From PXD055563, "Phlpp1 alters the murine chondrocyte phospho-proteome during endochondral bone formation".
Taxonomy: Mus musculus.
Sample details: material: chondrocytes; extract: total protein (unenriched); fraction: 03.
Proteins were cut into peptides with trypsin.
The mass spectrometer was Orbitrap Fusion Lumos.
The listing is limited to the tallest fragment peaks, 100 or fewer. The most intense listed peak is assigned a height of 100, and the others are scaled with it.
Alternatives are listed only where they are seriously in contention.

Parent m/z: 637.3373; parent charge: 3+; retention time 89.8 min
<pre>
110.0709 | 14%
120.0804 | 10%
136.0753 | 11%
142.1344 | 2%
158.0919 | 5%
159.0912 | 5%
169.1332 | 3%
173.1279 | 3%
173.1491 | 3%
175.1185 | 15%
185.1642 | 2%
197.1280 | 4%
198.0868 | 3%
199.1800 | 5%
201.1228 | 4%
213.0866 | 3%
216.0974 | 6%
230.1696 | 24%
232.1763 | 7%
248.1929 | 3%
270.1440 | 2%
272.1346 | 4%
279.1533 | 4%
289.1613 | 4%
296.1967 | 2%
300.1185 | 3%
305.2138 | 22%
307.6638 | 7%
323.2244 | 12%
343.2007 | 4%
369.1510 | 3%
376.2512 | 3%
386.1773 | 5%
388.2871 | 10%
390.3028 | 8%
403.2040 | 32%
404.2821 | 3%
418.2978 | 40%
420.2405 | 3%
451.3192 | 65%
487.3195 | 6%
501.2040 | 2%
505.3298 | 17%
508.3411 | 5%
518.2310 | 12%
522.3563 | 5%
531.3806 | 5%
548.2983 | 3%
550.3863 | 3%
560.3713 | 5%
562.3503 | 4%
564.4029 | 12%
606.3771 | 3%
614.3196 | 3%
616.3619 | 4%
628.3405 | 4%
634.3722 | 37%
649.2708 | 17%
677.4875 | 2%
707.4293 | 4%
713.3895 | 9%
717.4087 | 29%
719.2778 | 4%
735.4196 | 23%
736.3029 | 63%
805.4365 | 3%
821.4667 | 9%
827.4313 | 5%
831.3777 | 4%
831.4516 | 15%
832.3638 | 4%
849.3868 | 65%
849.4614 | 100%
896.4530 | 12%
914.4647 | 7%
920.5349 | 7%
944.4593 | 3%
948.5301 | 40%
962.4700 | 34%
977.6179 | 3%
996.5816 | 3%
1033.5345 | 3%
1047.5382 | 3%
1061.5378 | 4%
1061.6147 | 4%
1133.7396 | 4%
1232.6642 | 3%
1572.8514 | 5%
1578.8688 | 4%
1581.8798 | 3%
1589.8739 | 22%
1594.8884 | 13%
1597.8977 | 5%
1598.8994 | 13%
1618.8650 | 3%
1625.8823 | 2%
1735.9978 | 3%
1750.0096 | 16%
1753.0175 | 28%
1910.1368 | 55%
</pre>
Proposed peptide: [+304.2071]-ISETNVILSMDNNR (99%)
Mods: a TMTpro tag on the N-terminus
Chemical formula: C73[13C]7H137N21[15N]2O28S
Monoisotopic mass: 1908.9900 Da
Bond coverage: 13 of 13
Protein: Keratin, type II cytoskeletal 1 (KRT1, P04264)
Protein positions: 330-343
Observed mass: 1908.990 Da
Order not shown by the fragments: none
Ion assignments: b5 (849.4614), y7 (849.3868), y6 (736.3029), b1 (418.2978), b6 (948.5301), b3 (634.3722), y8 (962.4700), y3 (403.2040), b4-H2O (717.4087), b4 (735.4196), whole tag (305.2138), b2 (505.3298), y5 (649.2708), b5-H2O (831.4516), y1 (175.1185), y4 (518.2310), a5 (821.4667), a1 (390.3028), a6 (920.5349), int TN (216.0974), b2-H2O (487.3195), y3-NH3 (386.1773), y1-NH3 (158.0919), y2-NH3 (272.1346), y7-H2O (831.3777), y7-NH3 (832.3638), y6-NH3 (719.2778), b7 (1061.6147), y9 (1061.5378), a4 (707.4293), int LS (201.1228), b3-H2O (616.3619), y2 (289.1613), int TN-H2O (198.0868), a3 (606.3771), y8-H2O (944.4593), int LS-CO (173.1279), y4-NH3 (501.2040)